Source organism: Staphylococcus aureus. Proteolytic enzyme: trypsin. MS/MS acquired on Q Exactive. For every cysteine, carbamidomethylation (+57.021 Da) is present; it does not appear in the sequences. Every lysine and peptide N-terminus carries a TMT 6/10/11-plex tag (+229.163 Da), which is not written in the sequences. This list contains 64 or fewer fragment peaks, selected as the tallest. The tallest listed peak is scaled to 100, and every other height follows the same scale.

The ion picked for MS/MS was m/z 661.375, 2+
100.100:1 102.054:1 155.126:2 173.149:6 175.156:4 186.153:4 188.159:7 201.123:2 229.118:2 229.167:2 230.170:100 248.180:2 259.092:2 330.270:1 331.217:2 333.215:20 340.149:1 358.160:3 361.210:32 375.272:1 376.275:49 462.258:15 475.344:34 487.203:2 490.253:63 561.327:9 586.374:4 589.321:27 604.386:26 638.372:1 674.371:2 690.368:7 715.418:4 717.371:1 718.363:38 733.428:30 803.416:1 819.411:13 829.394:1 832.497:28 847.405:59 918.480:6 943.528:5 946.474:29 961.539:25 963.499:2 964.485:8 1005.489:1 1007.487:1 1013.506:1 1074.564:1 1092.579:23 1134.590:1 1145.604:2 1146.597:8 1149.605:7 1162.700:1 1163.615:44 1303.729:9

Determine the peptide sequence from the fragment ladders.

For precursor m/z 661.375 and charge 2+: neutral mass 1320.735 Da.

The y series goes from the C-terminus, and its starting value is water plus a proton (19.018):
y1 376.275: +357.257 = K(+229.16)
y2 475.344: +99.069 = V
y3 604.386: +129.042 = E
y4 733.428: +129.042 = E
y5 832.497: +99.069 = V
y6 961.539: +129.042 = E
Step from the last y ion to MH+: 360.20 = M with the terminal +229.16

Series: b; read from: N-terminus; start: a proton (1.007):
b1 361.210: +360.203 = M with the terminal +229.16
b2 490.253: +129.043 = E
b3 589.321: +99.068 = V
b4 718.363: +129.042 = E
b5 847.405: +129.042 = E
b6 946.474: +99.069 = V
From the last b ion up to MH+ less water: 357.26 = K(+229.16)

Match = MEVEEVK, mass (calc.) = 1320.736 Da.

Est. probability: 99%
Marked peaks: y1+ (376.275), y2+ (475.344), y3+ (604.386), y4+ (733.428), y5+ (832.497), y6+ (961.539), b1+ (361.210), b2+ (490.253), b3+ (589.321), b4+ (718.363), b5+ (847.405), b6+ (946.474), y3-H2O+ (586.374), y4-H2O+ (715.418), y6-H2O+ (943.528), b5-H2O+ (829.394), a1+ (333.215), a2+ (462.258), a3+ (561.327), a4+ (690.368), a5+ (819.411), a6+ (918.480), int EV-CO (201.123), int EV (229.118), int EE (259.092), int EVE-H2O (340.149), int EVE (358.160), int EVEE (487.203), Imm-E (102.054), tag ion (230.170)